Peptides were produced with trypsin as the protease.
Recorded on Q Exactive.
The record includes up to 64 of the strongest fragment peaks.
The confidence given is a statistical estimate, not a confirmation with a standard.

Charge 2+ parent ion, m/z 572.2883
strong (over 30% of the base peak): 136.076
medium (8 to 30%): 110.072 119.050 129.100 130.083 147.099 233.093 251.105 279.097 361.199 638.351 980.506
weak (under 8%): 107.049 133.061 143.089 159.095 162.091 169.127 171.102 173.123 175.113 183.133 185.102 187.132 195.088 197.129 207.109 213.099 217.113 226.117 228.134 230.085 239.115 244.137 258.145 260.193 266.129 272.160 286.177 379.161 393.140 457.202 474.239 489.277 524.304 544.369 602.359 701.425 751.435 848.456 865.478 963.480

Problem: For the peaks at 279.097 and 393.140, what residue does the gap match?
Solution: Subtraction gives 114.043, which matches the residue mass of asparagine (N) (114.043).

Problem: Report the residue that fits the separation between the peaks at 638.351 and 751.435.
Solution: Observed difference: 113.084. Matching residue: leucine or isoleucine (L/I). Residue mass: 113.084.

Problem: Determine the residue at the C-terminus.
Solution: Lysine, symbol K.

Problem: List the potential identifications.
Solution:
#1 YDNINYTIK (confident)

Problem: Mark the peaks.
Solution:
| m/z | ion |
|---|---|
| 136.08 | immonium Y |
| 228.13 | int(NI) |
| 251.11 | a2 |
| 260.19 | y2 |
| 279.10 | b2 |
| 379.16 | int(NYT) |
| 393.14 | b3 |
| 457.20 | int(DNIN) |
| 524.30 | y4 |
| 638.35 | y5 |
| 751.44 | y6 |
| 848.46 | y7-NH3 |
| 865.48 | y7 |
| 963.48 | y8-NH3 |
| 980.51 | y8 |